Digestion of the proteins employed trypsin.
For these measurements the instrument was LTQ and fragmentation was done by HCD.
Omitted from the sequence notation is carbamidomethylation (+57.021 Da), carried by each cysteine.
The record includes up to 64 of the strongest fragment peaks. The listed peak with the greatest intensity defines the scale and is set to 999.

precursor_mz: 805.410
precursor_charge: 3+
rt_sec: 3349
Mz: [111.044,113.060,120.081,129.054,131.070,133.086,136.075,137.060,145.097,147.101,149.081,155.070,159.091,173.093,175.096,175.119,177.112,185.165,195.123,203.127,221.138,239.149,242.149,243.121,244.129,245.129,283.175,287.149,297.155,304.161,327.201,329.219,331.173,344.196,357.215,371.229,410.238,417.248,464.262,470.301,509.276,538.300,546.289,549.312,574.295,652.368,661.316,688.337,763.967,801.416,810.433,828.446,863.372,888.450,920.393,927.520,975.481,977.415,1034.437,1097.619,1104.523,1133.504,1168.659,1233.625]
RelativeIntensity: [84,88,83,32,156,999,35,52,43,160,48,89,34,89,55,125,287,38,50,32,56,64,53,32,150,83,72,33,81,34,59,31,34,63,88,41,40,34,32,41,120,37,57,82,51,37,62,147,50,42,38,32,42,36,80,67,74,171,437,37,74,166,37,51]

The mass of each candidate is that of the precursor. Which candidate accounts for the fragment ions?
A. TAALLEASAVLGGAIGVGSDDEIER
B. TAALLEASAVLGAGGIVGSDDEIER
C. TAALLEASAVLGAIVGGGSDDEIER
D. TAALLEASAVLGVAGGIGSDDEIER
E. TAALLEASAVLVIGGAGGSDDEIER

C - TAALLEASAVLGAIVGGGSDDEIER. Matching b and y ions: 14 for A, 15 for B, 18 for C, 14 for D and 14 for E.

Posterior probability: 90%
Identified fragments: a2 = 145.10 | b2 = 173.09 | y1 = 175.12 | int LGA = 242.15 | b3 = 244.13 | y2 = 304.16 | int IVGG = 327.20 | a4 = 329.22 | b4 = 357.22 | int SAVL = 371.23 | y3 = 417.25 | b5 = 470.30 | y4 = 546.29 | b7-H2O = 652.37 | y5 = 661.32 | b9-H2O = 810.43 | b9 = 828.45 | y7 = 863.37 | y8 = 920.39 | b10 = 927.52 | y9 = 977.42 | y10 = 1034.44 | b12 = 1097.62 | y11 = 1133.50 | b13 = 1168.66